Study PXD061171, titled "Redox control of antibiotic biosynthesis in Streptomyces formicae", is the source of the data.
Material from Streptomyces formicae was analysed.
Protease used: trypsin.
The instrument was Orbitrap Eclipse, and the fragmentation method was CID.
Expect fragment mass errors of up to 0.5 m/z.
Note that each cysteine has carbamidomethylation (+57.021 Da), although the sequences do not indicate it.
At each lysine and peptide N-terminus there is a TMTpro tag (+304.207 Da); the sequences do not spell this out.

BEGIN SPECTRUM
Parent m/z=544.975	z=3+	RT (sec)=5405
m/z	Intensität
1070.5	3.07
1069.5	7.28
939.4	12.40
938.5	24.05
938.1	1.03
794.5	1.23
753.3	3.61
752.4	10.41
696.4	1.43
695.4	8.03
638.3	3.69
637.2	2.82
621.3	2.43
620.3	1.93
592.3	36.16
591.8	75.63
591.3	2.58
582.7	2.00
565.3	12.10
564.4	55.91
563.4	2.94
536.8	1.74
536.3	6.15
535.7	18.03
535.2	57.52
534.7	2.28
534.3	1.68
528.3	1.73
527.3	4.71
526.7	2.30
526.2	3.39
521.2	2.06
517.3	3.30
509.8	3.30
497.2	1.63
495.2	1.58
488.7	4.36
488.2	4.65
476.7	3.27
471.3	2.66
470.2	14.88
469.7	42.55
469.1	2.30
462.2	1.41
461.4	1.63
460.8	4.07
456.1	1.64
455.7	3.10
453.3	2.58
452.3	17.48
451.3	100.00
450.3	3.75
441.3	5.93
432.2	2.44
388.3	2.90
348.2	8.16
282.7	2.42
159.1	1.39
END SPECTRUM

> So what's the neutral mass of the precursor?
1631.903 Da, i.e. (m/z − 1.00728) × 3.

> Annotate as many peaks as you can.
  451.3 y1 +K
  564.4 y2 +L
  282.7 y2 2+
  695.4 y3 +M
  441.3 y4 2+ +W
  637.2 b3 +ANF
  752.4 b4 +D
  938.5 b5 +W
  469.7 b5 2+
  1069.5 b6 +M
  535.2 b6 2+
  591.8 b7 2+ +L
  563.4 y6-H2O 2+
  460.8 b5-H2O 2+
  526.2 b6-H2O 2+
  348.2 y3 2+ or a1
  159.1 imm(W)
  452.3 y1 13C
  565.3 y2 13C
  696.4 y3 13C
  753.3 b4 13C
  939.4 b5 13C
  1070.5 b6 13C

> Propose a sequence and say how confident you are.
ANFDWMLK, probability 99%

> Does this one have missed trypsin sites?
Missed cleavages: none.

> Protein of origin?
Multi-component regulatory system-10, containing roadblock/LC7 domain (KY5_1429c, A0A291Q4M1), residues 6 to 13.